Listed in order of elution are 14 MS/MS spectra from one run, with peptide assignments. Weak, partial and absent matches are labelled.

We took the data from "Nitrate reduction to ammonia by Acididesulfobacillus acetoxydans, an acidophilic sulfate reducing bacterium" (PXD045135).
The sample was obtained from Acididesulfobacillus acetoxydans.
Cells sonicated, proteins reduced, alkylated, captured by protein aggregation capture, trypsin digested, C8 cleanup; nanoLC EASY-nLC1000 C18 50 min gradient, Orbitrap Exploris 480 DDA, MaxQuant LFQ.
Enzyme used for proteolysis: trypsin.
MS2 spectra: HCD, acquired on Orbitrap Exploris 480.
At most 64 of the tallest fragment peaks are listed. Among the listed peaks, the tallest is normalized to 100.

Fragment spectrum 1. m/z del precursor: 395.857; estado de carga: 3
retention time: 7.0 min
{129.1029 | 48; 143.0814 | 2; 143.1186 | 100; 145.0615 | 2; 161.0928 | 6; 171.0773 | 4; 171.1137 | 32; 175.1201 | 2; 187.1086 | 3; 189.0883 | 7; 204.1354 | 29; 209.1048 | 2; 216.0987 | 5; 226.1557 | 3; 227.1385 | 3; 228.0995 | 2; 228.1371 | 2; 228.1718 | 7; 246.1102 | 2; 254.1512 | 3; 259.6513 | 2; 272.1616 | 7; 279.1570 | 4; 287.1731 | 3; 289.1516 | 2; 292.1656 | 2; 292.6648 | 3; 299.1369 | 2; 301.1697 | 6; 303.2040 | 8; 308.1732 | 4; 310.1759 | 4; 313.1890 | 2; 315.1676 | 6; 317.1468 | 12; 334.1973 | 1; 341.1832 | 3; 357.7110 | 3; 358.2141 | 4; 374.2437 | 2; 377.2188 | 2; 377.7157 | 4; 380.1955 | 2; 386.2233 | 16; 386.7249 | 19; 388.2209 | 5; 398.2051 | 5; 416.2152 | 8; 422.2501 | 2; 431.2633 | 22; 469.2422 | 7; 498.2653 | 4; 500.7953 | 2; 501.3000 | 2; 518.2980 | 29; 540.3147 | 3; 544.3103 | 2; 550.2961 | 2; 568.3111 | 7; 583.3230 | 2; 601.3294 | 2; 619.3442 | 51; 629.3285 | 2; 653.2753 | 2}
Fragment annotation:
y1	175.1201
b2	209.1048
b3	308.1732
y5	653.2753
Sequences that fit:
#1 AHVPQAEM[Oxidation]MR - 55%
#2 AHVPQAEMM[Oxidation]R - 35%
From protein: Elongation factor G (DEACI_2069, A0A8S0VWZ4) | Taxon: Acididesulfobacillus acetoxydans | Neutral mass: 1184.549 Da
Apparently also in the isolation window: GLTSGAVKG/2 at m/z 395.23, with b2 171.1137, y2 204.1354, b3 272.1616, y3 303.2040, b5 416.2152, y5 431.2633, y7 619.3442

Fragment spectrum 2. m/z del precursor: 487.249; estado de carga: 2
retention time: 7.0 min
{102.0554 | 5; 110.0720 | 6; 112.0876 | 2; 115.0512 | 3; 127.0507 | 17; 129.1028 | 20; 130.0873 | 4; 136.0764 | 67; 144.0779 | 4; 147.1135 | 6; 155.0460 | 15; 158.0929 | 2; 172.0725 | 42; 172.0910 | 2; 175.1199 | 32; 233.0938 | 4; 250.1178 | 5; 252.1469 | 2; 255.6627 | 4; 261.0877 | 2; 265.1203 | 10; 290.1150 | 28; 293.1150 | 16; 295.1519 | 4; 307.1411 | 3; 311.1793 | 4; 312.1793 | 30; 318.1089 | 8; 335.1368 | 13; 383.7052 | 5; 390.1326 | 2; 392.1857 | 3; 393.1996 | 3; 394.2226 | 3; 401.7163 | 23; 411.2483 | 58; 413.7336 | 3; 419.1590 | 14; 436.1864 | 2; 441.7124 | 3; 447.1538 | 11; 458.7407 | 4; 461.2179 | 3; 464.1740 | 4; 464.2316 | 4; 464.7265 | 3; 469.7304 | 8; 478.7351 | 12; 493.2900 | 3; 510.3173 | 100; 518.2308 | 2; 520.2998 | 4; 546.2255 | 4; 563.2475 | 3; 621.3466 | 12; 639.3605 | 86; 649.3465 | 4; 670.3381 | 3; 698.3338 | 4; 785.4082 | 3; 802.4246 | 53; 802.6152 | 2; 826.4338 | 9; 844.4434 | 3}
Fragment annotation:
imm. E	102.0554
imm. H	110.0720
imm. R-NH3	112.0876
imm. Y	136.0764
a2	144.0779
b2-NH3	155.0460
y1-NH3	158.0929
b2	172.0725
y1	175.1199
y4(2+)	255.6627
internal YE-CO	265.1203
internal YE	293.1150
y2-NH3	295.1519
a3	307.1411
y5-H2O(2+)	311.1793
y2	312.1793
b3-NH3	318.1089
b3	335.1368
internal YEV	392.1857
y6-NH3(2+)	393.1996
y3-NH3	394.2226
y6(2+)	401.7163
y3	411.2483
b4-NH3	447.1538
y7(2+)	458.7407
prec-NH3(2+)	478.7351
y4-NH3	493.2900
y4	510.3173
b5-NH3	546.2255
b5	563.2475
y5-H2O	621.3466
y5	639.3605
y6	802.4246
Sequences that fit:
#1 GNYEVVHR - 99%
Backbone bonds with an ion: 7 of 7 | From protein: Aldehyde ferredoxin oxidoreductase (DEACI_1412, A0A8S0WN67) | Taxon: Acididesulfobacillus acetoxydans | Neutral mass: 972.483 Da

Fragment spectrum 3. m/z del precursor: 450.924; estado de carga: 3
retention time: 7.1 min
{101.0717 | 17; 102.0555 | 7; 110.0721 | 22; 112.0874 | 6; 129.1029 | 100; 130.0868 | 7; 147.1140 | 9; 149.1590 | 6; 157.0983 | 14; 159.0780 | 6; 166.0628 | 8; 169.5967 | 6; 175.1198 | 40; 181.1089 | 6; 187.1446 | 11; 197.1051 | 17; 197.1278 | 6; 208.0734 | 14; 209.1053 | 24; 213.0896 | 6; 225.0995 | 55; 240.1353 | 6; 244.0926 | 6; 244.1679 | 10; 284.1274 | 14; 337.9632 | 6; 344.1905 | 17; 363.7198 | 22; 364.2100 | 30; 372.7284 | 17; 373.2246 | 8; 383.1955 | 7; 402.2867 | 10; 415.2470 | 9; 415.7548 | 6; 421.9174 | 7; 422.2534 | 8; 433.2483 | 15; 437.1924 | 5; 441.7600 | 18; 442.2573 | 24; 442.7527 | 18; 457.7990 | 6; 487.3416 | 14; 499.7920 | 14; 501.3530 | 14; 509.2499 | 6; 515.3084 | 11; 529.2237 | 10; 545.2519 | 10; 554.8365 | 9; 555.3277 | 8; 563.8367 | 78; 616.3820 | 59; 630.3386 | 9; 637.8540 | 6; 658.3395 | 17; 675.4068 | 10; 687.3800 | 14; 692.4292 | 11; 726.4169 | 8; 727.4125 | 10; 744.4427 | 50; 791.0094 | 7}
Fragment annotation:
imm. E	102.0555
imm. H	110.0721
imm. R-NH3	112.0874
y1-H2O	129.1029
y1-NH3	130.0868
y1	147.1140
a2	197.1051
b2	225.0995
internal PDA	284.1274
internal PDAV	383.1955
y8(2+)	457.7990
y4	487.3416
y9(2+)	515.3084
y10-H2O(2+)	554.8365
y10-NH3(2+)	555.3277
y10(2+)	563.8367
y5	616.3820
Sequences that fit:
#1 SHPDAVKEALRK - 99%
Backbone bonds with an ion: 6 of 11 | From protein: Serine--tRNA ligase (serS, A0A8S0W1T1) | Taxon: Acididesulfobacillus acetoxydans | Neutral mass: 1349.750 Da

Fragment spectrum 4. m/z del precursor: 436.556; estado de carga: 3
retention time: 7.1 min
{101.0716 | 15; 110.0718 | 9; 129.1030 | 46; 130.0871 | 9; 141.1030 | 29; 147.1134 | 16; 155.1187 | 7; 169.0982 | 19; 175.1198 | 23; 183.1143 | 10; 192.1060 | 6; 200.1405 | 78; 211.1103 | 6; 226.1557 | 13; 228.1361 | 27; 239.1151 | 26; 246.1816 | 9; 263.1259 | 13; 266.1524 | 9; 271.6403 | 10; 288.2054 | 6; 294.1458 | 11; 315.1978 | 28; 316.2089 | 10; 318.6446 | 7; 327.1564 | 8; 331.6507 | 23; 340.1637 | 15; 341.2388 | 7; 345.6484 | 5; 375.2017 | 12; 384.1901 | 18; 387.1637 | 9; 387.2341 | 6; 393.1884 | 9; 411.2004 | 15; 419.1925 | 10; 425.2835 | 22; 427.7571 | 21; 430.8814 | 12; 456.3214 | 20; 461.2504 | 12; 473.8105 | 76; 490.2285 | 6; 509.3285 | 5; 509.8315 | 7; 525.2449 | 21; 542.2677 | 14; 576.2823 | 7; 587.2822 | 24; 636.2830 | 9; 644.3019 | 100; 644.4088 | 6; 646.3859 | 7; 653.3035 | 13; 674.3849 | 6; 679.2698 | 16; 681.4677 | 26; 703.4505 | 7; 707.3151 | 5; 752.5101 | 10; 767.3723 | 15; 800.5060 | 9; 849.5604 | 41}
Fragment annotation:
imm. Q	101.0716
y1	175.1198
y5(2+)	315.1978
b3	387.1637
prec-NH3(3+)	430.8814
y7(2+)	461.2504
y9(2+)	576.2823
b5	679.2698
Sequences that fit:
#1 RDDYELRQGR - 90%
Backbone bonds with an ion: 4 of 9 | From protein: Phosphoglucomutase (DEACI_2489, A0A8S0X5N7) | Taxon: Acididesulfobacillus acetoxydans | Neutral mass: 1306.646 Da
Apparently also in the isolation window: THTANQAAPPAPKPIVK/4 at m/z 436.00, with y1 147.1134, b2 239.1151, y2 246.1816, b3 340.1637, b4 411.2004, y4 456.3214, b5 525.2449, b6 653.3035, y6 681.4677, y7 752.5101, y8 849.5604

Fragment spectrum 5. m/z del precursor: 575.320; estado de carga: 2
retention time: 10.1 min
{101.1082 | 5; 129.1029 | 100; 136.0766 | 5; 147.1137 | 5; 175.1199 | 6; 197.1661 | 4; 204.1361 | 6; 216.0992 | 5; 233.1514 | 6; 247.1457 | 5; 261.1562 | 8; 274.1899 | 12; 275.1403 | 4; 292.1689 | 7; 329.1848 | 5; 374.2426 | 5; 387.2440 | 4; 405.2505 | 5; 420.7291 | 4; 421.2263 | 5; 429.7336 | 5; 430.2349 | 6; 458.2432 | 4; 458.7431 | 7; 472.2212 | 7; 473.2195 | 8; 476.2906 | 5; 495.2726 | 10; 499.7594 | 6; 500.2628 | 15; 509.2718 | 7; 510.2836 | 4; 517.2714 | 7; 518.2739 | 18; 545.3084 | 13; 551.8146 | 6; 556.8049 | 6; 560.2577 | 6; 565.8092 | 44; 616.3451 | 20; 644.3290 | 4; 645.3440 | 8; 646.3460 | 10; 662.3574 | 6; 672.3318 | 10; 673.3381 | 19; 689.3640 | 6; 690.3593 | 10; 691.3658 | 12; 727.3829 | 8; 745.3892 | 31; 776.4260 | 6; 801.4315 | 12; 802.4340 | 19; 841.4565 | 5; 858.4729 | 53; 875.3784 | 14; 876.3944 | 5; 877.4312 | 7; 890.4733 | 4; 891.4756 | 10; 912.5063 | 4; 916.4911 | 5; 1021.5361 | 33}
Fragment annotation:
a1	101.1082
y1-H2O	129.1029
imm. Y	136.0766
y1	147.1137
y2	204.1361
y3	261.1562
b2-NH3	275.1403
b2	292.1689
y4	374.2426
b3-H2O	387.2440
b3	405.2505
y9-NH3(2+)	421.2263
b4-NH3	517.2714
y6	545.3084
y7	616.3451
b6	662.3574
y8-H2O	727.3829
y8	745.3892
y9	858.4729
y10	1021.5361
Sequences that fit:
#1 KYIEAGNLGGK - 99%
Backbone bonds with an ion: 10 of 10 | From protein: Putative K(+)-stimulated pyrophosphate-energized sodium pump (hppA, A0A8S0VVN1) | Taxon: Acididesulfobacillus acetoxydans | Neutral mass: 1148.625 Da

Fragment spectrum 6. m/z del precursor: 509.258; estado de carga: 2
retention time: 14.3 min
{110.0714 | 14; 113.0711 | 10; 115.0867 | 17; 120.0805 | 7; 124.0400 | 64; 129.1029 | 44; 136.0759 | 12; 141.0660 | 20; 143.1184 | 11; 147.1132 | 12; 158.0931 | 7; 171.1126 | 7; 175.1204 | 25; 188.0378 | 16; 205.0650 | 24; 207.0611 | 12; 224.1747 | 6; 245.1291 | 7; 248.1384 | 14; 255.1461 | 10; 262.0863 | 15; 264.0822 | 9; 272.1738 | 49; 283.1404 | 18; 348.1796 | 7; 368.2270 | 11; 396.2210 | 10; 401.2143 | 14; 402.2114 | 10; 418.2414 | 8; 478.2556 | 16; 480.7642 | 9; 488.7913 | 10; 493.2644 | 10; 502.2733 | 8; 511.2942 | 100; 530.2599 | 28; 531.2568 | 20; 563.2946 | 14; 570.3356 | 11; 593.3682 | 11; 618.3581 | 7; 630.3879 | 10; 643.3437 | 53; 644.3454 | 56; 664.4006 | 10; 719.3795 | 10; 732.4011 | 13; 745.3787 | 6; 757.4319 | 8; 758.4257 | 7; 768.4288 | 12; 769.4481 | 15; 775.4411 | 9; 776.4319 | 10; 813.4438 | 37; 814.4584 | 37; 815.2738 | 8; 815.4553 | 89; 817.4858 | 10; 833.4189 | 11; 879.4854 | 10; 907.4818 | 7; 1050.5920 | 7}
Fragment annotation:
b2-CH4SO	141.0660
y1-NH3	158.0931
y1	175.1204
b2	205.0650
y2-NH3	255.1461
b3	262.0863
y2	272.1738
y3	401.2143
y4	530.2599
y5	643.3437
y7	813.4438
Sequences that fit:
#1 GM[Oxidation]GILEEPR - 99%
Backbone bonds with an ion: 7 of 8 | From protein: 4Fe-4S ferredoxin, iron-sulphur binding, conserved site (DEACI_0673, A0A8S0WLJ0) | Taxon: Acididesulfobacillus acetoxydans | Neutral mass: 1016.501 Da

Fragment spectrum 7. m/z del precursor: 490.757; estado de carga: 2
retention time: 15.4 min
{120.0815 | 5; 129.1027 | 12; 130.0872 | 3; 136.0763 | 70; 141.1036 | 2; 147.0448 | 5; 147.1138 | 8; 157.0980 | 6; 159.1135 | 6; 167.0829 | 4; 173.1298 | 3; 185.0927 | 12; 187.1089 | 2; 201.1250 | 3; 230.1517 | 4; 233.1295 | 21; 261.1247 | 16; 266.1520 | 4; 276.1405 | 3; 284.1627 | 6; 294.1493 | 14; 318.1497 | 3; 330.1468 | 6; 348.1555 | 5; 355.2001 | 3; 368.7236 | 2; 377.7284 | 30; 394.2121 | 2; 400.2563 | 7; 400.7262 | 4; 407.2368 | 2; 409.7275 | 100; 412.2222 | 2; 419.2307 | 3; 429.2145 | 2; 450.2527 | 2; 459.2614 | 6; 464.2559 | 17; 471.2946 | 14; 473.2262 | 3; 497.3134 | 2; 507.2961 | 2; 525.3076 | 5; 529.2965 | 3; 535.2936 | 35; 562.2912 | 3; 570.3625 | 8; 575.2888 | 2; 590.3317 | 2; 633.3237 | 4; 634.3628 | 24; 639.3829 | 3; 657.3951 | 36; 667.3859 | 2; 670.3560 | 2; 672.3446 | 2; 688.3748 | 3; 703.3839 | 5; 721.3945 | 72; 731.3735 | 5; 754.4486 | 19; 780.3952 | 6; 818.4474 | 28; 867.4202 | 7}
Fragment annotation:
imm. F	120.0815
y1-H2O	129.1027
y1-NH3	130.0872
y1	147.1138
a2	173.1298
b2	201.1250
b4	419.2307
y5	562.2912
y6	633.3237
y7	780.3952
y8	867.4202
Sequences that fit:
#1 ISFADSNVK - 90%
Backbone bonds with an ion: 5 of 8 | From protein: DNA gyrase subunit A (gyrA, A0A8S0Y1R4) | Taxon: Acididesulfobacillus acetoxydans | Neutral mass: 979.499 Da
Apparently also in the isolation window: YPSVAGIM[Oxidation]K/2 at m/z 491.26, with b2 261.1247, y2 294.1493, b3 348.1555, y3 407.2368, y4 464.2559, y5 535.2936, b6 575.2888, y6 634.3628, b7 688.3748, y7 721.3945, y8 818.4474

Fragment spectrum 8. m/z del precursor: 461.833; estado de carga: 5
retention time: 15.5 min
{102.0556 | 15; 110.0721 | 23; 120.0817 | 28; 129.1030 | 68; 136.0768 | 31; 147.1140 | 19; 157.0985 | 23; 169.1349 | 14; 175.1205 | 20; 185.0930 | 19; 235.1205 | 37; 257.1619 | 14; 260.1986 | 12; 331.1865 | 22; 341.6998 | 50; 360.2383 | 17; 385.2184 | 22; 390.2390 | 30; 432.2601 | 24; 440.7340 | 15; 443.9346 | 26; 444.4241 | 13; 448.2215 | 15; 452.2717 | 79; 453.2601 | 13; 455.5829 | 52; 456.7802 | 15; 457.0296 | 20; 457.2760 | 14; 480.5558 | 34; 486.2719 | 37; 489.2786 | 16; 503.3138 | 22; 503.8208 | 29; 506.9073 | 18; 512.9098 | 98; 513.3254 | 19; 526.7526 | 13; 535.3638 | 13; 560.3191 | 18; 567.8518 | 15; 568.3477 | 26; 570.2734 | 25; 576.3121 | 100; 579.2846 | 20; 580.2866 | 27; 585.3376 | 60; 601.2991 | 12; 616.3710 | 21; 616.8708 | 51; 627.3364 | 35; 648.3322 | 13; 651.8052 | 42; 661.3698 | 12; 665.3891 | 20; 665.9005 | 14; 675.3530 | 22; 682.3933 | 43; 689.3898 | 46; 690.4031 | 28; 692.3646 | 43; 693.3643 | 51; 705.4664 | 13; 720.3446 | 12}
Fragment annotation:
imm. E	102.0556
imm. H	110.0721
imm. F	120.0817
imm. Y	136.0768
a2	157.0985
y1	175.1205
b2	185.0930
y5(2+)	331.1865
b7(2+)	385.2184
y3	432.2601
y18(5+)	444.4241
y11(3+)	480.5558
internal TLRD	486.2719
y12(3+)	512.9098
y8(2+)	526.7526
y4	560.3191
y9(2+)	570.2734
y10(2+)	651.8052
y5	661.3698
internal PVTLRD	682.3933
y11(2+)	720.3446
Sequences that fit:
#1 SPVTLRDPHYSEFDTQKER - 99%
Backbone bonds with an ion: 11 of 18 | From protein: Uncharacterized protein (DEACI_2570, A0A8S0W8L4) | Taxon: Acididesulfobacillus acetoxydans | Neutral mass: 2304.129 Da
Apparently also in the isolation window: KSSFELLSEGRK/3 at m/z 460.92, with y1 147.1140, y3 360.2383, y4 489.2786, y5 576.3121, b5 579.2846, b6 692.3646

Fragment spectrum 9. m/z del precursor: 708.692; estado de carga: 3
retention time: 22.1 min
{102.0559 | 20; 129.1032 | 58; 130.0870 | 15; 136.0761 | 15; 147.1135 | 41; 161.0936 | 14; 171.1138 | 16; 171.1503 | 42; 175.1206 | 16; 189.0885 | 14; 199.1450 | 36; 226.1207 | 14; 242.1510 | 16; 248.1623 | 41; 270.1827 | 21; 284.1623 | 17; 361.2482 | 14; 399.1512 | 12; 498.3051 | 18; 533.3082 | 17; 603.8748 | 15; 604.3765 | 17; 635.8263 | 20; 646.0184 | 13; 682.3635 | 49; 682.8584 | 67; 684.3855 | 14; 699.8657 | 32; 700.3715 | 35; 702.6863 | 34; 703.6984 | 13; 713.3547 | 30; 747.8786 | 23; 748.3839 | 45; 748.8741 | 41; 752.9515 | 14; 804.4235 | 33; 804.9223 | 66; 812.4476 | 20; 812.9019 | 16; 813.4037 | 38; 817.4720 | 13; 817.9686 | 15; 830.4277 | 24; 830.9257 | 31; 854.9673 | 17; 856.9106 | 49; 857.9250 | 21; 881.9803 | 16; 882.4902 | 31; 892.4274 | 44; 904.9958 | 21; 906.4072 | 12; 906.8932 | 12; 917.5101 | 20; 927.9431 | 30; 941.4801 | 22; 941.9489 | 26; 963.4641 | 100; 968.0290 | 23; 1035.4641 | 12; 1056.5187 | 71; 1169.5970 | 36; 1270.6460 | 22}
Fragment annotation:
imm. E	102.0559
imm. Y	136.0761
a2	171.1503
y1	175.1206
b2	199.1450
internal VAA	242.1510
b3	270.1827
prec-H2O(3+)	702.6863
y13(2+)	713.3547
y14(2+)	748.8741
b10	813.4037
y16(2+)	856.9106
y17(2+)	892.4274
y18(2+)	927.9431
y19(2+)	963.4641
Sequences that fit:
#1 VVAAASEAGGVVTNGMSEYRR - 90%
Backbone bonds with an ion: 8 of 20 | From protein: FAD dependent oxidoreductase (DEACI_1004, A0A8S0WWK6) | Taxon: Acididesulfobacillus acetoxydans | Neutral mass: 2123.054 Da

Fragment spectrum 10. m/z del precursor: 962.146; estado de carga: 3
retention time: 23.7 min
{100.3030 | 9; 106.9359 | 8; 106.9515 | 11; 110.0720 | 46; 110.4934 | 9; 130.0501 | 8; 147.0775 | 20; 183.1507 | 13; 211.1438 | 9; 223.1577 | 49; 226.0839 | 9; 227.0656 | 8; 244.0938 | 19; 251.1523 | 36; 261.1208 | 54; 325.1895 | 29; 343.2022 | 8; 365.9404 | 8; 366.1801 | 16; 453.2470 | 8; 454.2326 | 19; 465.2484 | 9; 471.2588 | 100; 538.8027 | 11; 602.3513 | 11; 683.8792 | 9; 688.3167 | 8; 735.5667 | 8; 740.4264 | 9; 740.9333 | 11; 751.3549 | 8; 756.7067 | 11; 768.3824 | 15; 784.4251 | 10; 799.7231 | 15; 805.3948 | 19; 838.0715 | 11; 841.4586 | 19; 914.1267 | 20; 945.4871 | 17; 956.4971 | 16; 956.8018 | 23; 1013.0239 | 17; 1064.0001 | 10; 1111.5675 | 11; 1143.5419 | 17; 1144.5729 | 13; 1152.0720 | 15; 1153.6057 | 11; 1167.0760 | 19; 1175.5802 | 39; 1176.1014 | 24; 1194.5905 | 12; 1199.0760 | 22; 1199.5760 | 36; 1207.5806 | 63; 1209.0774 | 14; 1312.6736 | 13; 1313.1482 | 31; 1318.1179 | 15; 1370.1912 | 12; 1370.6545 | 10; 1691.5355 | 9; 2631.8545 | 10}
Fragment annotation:
imm. H	110.0720
y1-NH3	130.0501
y1	147.0775
internal PL-CO	183.1507
internal PL	211.1438
a2	223.1577
y2-NH3	244.0938
b2	251.1523
y2	261.1208
internal PLN	325.1895
b3	366.1801
y4-H2O	453.2470
y4-NH3	454.2326
b4	465.2484
y4	471.2588
b10(2+)	602.3513
b11(2+)	683.8792
b12(2+)	740.4264
b12(2+) M+1	740.9333
b14(2+)	841.4586
b8-NH3	945.4871
b17(2+)	1013.0239
b19(2+)	1143.5419
b20-NH3(2+)	1199.0760
b20-NH3(2+) M+1	1199.5760
b20(2+)	1207.5806
b22(2+)	1312.6736
Sequences that fit:
#1 HIDVLNNRLKYISDNNDM[Oxidation]NQPLNQ - 99%
Backbone bonds with an ion: 12 of 23 | From protein: Ferritin-related protein (DEACI_2402, A0A8S0WP70) | Taxon: Acididesulfobacillus acetoxydans | Neutral mass: 2883.416 Da

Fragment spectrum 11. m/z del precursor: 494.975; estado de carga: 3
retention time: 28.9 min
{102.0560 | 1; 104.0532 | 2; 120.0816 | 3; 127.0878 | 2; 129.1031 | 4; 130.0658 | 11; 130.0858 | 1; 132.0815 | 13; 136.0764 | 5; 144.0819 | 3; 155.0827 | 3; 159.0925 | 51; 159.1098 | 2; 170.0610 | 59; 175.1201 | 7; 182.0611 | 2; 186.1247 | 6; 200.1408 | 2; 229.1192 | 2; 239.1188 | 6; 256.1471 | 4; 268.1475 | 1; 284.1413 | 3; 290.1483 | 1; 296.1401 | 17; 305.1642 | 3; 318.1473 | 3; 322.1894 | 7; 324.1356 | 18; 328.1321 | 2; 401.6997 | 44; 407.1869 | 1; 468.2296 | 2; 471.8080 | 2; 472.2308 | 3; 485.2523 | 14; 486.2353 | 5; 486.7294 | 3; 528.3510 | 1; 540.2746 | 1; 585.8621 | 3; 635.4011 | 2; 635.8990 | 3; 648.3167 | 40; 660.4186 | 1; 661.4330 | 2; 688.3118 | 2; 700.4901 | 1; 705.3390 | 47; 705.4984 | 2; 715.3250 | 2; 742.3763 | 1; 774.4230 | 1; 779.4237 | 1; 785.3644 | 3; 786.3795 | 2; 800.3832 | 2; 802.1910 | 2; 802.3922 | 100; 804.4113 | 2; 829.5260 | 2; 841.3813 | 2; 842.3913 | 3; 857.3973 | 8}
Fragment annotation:
imm. E	102.0560
y1	175.1201
a2	186.1247
y8(2+)	471.8080
y9(2+)	528.3510
y10(2+)	585.8621
y11(2+)	635.4011
y11(2+) M+1	635.8990
y6	700.4901
y7	829.5260
Sequences that fit:
#1 NVVDILEGKLVKR - 90%
Backbone bonds with an ion: 7 of 12 | From protein: Nucleotide-binding protein DEACI_0378 (DEACI_0378, A0A8S0VY17) | Taxon: Acididesulfobacillus acetoxydans | Neutral mass: 1481.903 Da
Apparently also in the isolation window: WPGYYFR/2 at m/z 494.74, with b2 284.1413, y2 322.1894, y3 485.2523, y4 648.3167, y5 705.3390, y6 802.3922

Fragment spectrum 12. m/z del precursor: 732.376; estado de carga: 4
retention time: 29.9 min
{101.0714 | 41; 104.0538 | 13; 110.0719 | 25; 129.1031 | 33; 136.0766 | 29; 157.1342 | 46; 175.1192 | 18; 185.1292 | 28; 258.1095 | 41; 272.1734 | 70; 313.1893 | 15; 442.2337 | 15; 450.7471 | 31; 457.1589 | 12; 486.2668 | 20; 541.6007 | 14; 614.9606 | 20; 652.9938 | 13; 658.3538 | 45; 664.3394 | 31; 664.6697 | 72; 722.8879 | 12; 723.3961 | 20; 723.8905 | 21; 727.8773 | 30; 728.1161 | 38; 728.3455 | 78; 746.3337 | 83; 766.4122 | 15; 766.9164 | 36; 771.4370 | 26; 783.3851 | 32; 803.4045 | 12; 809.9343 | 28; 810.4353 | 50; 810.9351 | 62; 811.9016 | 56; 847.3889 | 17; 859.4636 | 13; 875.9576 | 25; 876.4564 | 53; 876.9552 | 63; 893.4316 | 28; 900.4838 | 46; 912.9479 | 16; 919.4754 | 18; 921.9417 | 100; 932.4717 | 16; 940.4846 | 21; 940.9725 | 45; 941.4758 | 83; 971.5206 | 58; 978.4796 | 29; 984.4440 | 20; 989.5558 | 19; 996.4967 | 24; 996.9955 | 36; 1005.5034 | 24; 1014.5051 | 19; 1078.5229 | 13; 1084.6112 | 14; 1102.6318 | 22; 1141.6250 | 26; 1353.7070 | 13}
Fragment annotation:
imm. H	110.0719
imm. Y	136.0766
y1	175.1192
b8-NH3(2+)	442.2337
b8(2+)	450.7471
b9(2+)	486.2668
y15(3+)	541.6007
y17(3+)	614.9606
b6	658.3538
prec-H2O(4+)	727.8773
prec-NH3(4+)	728.1161
y6	746.3337
b7	771.4370
y14(2+)	783.3851
y15(2+)	811.9016
y7	847.3889
y16(2+)	893.4316
b8	900.4838
y17-H2O(2+)	912.9479
y17(2+)	921.9417
b9	971.5206
y18(2+)	978.4796
y8	984.4440
y19-NH3(2+)	1005.5034
y20(2+)	1078.5229
b10	1084.6112
b11	1141.6250
y12	1353.7070
Sequences that fit:
#1 SRLDSVIEALGYGPDKAGIHTPEESER - 90%
Backbone bonds with an ion: 13 of 26 | From protein: DUF2089 domain-containing protein (DEACI_0704, A0A8S0Y1X3) | Taxon: Acididesulfobacillus acetoxydans | Neutral mass: 2925.475 Da

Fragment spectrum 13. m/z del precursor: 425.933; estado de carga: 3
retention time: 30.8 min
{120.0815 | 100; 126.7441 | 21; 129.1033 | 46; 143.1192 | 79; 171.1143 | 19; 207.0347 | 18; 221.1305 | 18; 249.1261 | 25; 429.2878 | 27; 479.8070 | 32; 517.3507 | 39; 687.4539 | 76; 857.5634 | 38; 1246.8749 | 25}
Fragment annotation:
imm. F	120.0815
a2	143.1192
b2	171.1143
internal FT-CO	221.1305
internal FT	249.1261
y8(2+)	429.2878
y9(2+)	479.8070
y4	517.3507
y6	687.4539
y8	857.5634
Sequences that fit:
#1 GLFTGLGITLKR - 90%
Backbone bonds with an ion: 5 of 11 | From protein: NADH-quinone oxidoreductase subunit I (nuoI, A0A8S0W9L9) | Taxon: Acididesulfobacillus acetoxydans | Neutral mass: 1274.777 Da

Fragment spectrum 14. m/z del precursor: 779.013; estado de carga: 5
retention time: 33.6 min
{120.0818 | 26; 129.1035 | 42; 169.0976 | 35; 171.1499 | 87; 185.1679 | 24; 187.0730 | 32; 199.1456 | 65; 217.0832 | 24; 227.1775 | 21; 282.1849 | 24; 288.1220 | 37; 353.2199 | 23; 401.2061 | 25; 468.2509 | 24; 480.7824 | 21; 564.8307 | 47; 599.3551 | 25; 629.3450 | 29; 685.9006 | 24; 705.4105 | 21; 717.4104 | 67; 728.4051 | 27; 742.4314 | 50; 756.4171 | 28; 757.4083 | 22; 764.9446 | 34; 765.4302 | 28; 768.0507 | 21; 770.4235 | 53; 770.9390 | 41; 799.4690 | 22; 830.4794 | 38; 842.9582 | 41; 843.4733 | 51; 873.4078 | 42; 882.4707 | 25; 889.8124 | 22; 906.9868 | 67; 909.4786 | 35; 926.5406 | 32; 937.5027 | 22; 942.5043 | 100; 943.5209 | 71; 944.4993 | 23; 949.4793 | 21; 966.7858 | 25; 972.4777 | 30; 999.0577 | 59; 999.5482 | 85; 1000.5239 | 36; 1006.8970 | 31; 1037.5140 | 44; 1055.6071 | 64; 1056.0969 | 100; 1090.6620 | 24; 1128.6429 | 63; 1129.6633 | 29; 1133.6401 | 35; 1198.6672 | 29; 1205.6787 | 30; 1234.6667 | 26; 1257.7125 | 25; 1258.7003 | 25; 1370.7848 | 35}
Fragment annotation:
b2	217.0832
internal PLA	282.1849
b3	288.1220
internal PLAA	353.2199
b4	401.2061
y13-NH3(2+)	770.4235
y14(2+)	842.9582
b9	873.4078
y15(2+)	906.9868
y16(2+)	942.5043
y17(2+)	999.0577
y28(3+)	1006.8970
y18(2+)	1055.6071
y20(2+)	1133.6401
Sequences that fit:
#1 TDALTGEGQPLAAAEAEGVLLAQQQAEEEARAKLQKR - 90%
Backbone bonds with an ion: 10 of 36 | From protein: Flagellar M-ring protein (DEACI_0270, A0A8S0W5A5) | Taxon: Acididesulfobacillus acetoxydans | Neutral mass: 3890.029 Da